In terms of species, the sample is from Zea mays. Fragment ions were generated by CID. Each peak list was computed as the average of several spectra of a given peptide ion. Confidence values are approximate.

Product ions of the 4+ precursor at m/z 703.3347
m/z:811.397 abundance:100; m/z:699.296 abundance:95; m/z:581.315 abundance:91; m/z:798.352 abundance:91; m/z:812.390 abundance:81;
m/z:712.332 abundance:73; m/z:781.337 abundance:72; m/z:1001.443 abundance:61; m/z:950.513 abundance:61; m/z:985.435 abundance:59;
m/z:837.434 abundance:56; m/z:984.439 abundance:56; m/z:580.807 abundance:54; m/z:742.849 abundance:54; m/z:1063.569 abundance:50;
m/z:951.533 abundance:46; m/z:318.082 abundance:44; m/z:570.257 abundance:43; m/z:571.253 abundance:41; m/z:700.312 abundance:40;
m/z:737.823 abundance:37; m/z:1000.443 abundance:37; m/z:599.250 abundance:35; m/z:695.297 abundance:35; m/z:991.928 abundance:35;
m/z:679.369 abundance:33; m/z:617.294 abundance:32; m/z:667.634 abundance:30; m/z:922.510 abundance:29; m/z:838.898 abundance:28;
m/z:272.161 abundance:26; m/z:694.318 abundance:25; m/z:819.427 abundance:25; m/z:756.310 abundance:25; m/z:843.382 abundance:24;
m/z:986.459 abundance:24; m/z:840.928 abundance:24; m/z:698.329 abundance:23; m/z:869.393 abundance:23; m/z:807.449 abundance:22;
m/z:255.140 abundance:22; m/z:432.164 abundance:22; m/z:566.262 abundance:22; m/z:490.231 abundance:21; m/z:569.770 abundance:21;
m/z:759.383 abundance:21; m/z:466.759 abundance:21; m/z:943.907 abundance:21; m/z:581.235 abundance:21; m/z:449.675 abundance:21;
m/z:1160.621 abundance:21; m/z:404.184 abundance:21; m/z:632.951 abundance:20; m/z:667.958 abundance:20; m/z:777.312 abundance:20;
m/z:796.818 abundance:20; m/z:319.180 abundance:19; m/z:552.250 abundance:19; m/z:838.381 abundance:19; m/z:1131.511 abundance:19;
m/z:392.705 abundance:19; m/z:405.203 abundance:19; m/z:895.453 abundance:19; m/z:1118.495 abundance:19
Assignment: QDFHAIVPNNISDDIFWVEEEHR (prob. 90%)
PTMs: none; Formula: C126H180N34O40; Theoretical neutral mass: 2809.3096 Da; Bond coverage: 10 of 22
Annotation: 811.397 = b7; 699.296 = y5; 798.352 = y6; 812.390 = b7 M+1; 712.332 = b6; 781.337 = y12²⁺; 985.435 = y7 M+1; 984.439 = y7; 570.257 = y4; 571.253 = a5; 700.312 = y17³⁺; 737.823 = y11²⁺; 1000.443 = y16²⁺; 599.250 = b5; 695.297 = b6-NH3; 991.928 = y16-NH3²⁺; 694.318 = b6-H2O; 566.262 = y8²⁺; 581.235 = b5-H2O; 552.250 = y4-H2O; 1131.511 = y8